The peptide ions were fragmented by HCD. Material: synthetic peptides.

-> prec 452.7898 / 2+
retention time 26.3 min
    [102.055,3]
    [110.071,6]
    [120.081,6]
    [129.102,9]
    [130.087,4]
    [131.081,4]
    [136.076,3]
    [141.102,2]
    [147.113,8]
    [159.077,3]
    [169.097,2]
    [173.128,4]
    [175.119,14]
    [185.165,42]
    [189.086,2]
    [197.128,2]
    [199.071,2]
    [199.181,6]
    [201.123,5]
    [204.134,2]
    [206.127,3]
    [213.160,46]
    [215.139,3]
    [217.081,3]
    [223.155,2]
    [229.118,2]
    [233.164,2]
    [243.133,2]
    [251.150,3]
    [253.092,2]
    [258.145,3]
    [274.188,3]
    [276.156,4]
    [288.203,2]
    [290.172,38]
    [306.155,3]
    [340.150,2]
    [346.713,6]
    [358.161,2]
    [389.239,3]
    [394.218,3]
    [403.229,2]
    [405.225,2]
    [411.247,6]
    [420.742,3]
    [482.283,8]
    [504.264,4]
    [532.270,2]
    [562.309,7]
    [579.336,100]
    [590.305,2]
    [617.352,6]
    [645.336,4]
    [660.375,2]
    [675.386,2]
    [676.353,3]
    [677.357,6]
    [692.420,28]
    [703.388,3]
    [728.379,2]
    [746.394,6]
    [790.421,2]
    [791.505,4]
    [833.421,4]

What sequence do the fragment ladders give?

Since the precursor at m/z 452.7898 has charge 2+, its neutral mass is 903.565 Da.

The y ions, taken from the C-terminus, build up from water plus a proton (19.018):
y1 175.119: +156.101 = R
y2 274.188: +99.069 = V
y3 411.247: +137.059 = H
y4 482.283: +71.036 = A
y5 579.336: +97.053 = P
y6 692.420: +113.084 = L/I
From: last y ion; to: whole peptide (MH+); difference: 212.15 = a gap that fits L/I + V (order open)

From these steps alone: [212.15 Da]LPAHVR. I and L are not distinguished.

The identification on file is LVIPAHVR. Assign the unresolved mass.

The gap of 212.15 is LV, calculated 212.152.
Whole peptide: calculated 903.565 Da, measured 903.565.

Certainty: 0.99
Fragment annotation:
mz,ion
110.071,Imm-H
141.102,internal-PA-CO
169.097,internal-PA
175.119,y1
185.165,a2
213.160,b2
274.188,y2
290.172,y5(2+)
306.155,internal-PAH
346.713,y6(2+)
394.218,y3-NH3
405.225,internal-PAHV
411.247,y3
482.283,y4
562.309,y5-NH3
579.336,y5
692.420,y6